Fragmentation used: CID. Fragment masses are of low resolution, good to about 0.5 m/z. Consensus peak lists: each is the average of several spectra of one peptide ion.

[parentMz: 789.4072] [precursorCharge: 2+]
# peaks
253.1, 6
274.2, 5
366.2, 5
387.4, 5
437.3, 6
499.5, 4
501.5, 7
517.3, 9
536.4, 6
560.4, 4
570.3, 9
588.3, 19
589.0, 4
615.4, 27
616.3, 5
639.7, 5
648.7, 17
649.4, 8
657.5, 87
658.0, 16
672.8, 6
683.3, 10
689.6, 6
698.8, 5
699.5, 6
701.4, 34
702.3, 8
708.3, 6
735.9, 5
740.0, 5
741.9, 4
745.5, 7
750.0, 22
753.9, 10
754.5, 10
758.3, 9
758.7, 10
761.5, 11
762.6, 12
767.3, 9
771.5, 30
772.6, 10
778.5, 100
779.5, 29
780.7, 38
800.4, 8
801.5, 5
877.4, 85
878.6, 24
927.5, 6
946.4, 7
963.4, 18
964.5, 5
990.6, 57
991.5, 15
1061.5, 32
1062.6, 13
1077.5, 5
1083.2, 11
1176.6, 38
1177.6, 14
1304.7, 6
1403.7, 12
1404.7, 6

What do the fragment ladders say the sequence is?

Precursor m/z 789.4072, charge 2+, neutral mass 1576.800 Da.

y ions: C-terminus first, starting mass water plus a proton (19.018):
y2 274.2: +255.2 = tentatively R + V, order unknown
y3 387.4: +113.2 = L/I
y4 501.5: +114.1 = N
y5 615.4: +113.9 = N
y6 778.5: +163.1 = Y
y7 877.4: +98.9 = V
y8 990.6: +113.2 = L/I
y9 1061.5: +70.9 = A
y10 1176.6: +115.1 = D
MH+ exceeds the last y ion by 401.2, corresponding to a stretch of undetermined residues

For the b series, read from the N-terminus and start from a proton (1.007):
b? 517.3: +516.3 = a stretch of undetermined residues
b? 588.3: +71.0 = A
b? 701.4: +113.1 = L/I
b? 800.4: +99.0 = V
b? 963.4: +163.0 = Y
b? 1077.5: +114.1 = N
b? 1304.7: +227.2 = tentatively A + R, or K/Q + V, or L/I + N, order unknown
b? 1403.7: +99.0 = V
Gap from the last b ion to MH+ - H2O: 156.1 = R

Partial sequence: <gap 401.2>DALVYNNLVR. L is written for L/I.

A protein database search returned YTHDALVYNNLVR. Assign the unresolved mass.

401.2 Da is YTH, whose residues add up to 401.170.
Calculated mass 1576.800 Da; observed 1576.800 Da.

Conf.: firm, 99%
Fragment matches:
274.2: y2
387.4: y3
501.5: y4
517.3: b4
560.4: a5
570.3: b5-H2O
588.3: b5
589.0: y10++
615.4: y5
616.3: y5 isotope
657.5: y11++
683.3: b6-H2O
701.4: b6
702.3: b6 isotope
761.5: y6-NH3
778.5: y6
779.5: y6 isotope
780.7: precursor-H2O++
800.4: b7
801.5: b7 isotope
877.4: y7
878.6: y7 isotope
963.4: b8
964.5: b8 isotope
990.6: y8
991.5: y8 isotope
1061.5: y9
1062.6: y9 isotope
1077.5: b9
1176.6: y10
1177.6: y10 isotope
1304.7: b11
1403.7: b12
1404.7: b12 isotope